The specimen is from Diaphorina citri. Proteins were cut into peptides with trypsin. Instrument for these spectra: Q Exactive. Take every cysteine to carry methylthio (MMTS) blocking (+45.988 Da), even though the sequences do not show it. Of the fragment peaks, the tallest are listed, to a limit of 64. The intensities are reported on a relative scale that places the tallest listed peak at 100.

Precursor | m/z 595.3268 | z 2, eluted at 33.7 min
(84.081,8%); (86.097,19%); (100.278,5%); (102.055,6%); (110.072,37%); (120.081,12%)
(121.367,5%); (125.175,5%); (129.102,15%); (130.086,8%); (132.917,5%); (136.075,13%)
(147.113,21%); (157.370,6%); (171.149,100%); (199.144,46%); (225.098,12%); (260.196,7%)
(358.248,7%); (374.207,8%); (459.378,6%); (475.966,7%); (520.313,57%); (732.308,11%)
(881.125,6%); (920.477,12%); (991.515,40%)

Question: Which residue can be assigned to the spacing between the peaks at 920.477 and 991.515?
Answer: Subtraction gives 71.038, which matches the residue mass of alanine (A) (71.037).

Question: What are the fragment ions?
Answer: y1 (147.11), y2 (260.20), y4 (520.31), y8 (920.48), y9 (991.52), b2 (199.14), y1-H2O (129.10), y1-NH3 (130.09), a2 (171.15), int(PYI) (374.21), immonium K-NH3 (84.08), immonium L/I (86.10), immonium E (102.06), immonium Y (136.08)

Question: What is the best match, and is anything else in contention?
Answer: VVAGEVDPYIK (confidence 99%)

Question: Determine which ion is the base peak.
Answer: m/z 171.149 is assigned as a2, that is, the first 2 residues (VV), charge 1+, minus CO.